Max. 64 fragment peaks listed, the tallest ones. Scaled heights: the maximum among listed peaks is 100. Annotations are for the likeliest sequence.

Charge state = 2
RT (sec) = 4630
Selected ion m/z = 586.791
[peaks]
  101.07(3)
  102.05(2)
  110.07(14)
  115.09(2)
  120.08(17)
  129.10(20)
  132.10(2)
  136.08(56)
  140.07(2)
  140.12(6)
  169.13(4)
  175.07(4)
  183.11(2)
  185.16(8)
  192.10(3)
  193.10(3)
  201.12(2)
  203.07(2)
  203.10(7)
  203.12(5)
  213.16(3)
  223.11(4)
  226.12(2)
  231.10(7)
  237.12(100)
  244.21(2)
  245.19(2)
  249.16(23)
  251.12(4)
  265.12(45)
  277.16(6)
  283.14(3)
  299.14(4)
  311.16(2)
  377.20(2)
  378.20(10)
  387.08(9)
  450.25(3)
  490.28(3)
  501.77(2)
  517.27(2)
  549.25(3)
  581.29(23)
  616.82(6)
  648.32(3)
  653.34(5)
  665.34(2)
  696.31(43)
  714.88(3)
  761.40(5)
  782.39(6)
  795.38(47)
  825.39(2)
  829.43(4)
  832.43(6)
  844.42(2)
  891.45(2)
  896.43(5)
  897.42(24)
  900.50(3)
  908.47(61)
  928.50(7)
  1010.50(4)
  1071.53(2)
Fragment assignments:
450.25 → y(3) +QRF
581.29 → y(4) +M
696.31 → y(5) +D
795.38 → y(6) +V
908.47 → y(7) +L
1071.53 → y(8) +Y
265.12 → b(2) +TY
378.20 → b(3) +L
891.45 → y(7)-NH3
237.12 → a(2)
185.16 → internal-LV-CO
213.16 → internal-LV
249.16 → internal-YL-CO
277.16 → internal-YL
101.07 → Imm-Q
120.08 → Imm-F
136.08 → Imm-Y
Candidates: {"TYLVDMQRF": "99%"}
PTMs: none
Formula: C53H81N13O15S
Calculated mass: 1171.5696 Da
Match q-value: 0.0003
Protein: Frizzled-2 (FZD2, Q14332)
Location: 265-273
Neutral mass: 1171.567 Da
Residues whose order the peaks leave open: Q7-F9

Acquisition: Species of origin: Homo sapiens. Sample details: clinical group: metastatic ovarian cancer; extract: HLA class I immunopeptidome. The workflow contained no protease digestion step. Instrument: Orbitrap Eclipse (fragmentation by HCD).